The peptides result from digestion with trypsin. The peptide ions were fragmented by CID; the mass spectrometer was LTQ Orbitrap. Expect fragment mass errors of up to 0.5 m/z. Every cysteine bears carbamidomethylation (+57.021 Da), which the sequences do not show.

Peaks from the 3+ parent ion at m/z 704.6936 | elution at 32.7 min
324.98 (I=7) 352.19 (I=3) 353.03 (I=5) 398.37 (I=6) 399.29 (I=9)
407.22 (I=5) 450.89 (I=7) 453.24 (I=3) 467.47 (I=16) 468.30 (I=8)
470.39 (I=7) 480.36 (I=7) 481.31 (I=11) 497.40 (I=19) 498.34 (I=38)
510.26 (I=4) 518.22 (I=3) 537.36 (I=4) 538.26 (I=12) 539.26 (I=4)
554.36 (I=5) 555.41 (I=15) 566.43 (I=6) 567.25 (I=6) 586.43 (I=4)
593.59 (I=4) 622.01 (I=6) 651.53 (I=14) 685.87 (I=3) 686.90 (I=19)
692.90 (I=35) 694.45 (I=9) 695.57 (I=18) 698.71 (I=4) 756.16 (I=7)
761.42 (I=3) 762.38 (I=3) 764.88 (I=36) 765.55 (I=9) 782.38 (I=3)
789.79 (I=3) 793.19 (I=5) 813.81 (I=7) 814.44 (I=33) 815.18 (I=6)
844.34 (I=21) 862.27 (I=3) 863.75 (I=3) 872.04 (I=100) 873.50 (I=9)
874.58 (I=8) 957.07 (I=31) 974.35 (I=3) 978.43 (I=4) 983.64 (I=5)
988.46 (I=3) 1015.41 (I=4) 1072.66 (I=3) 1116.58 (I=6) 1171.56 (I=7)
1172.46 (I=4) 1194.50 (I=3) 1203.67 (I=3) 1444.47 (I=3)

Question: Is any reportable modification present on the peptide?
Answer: No modification to report.

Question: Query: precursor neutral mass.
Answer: It is 2111.059 Da, since (m/z − 1.00728) × 3 gives that value.

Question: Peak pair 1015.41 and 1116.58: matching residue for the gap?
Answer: The match is threonine (T): gap 101.17, residue mass 101.05.

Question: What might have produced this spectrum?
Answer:
  QAGIDVQVNATDSYKDFLK (0.99)

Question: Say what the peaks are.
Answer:
y15^2	872.04
b10^2	498.34
y13^2	764.88
y14^2	814.44
y17^2	957.07
b16-18^2	844.34
y11^2	651.53
b7-18	694.45
y7^2	450.89
b6-17	567.25
y9	1116.58
y8	1015.41
b4-18	352.19